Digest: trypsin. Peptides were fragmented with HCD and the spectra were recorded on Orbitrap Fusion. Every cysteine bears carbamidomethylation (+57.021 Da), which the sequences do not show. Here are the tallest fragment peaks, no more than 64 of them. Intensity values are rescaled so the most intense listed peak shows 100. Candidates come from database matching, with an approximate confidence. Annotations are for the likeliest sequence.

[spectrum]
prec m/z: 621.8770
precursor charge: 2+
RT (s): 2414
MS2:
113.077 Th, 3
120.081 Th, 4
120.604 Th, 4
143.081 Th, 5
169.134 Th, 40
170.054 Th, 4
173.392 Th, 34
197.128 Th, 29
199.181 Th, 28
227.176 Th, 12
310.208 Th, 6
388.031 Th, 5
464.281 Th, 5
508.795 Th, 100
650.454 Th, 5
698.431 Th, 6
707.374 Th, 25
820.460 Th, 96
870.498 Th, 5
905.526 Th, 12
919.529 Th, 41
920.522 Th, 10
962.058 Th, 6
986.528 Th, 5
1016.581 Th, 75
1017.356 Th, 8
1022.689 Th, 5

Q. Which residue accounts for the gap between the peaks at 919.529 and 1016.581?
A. The gap equals 97.052 and corresponds to proline (P), which has a residue mass of 97.053.

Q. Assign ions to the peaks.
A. y6 707.374 | y7 +I 820.460 | y8 +V 919.529 | y9 +P 1016.581 | y9++ 508.795 | b2 +IL 227.176 | a2 199.181 | PV-CO internal 169.134 | PV internal 197.128 | Imm-F 120.081

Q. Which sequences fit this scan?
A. ILPVIENFGLK
Estimated confidence: confident
Next best: nothing close

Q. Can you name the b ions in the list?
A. b2.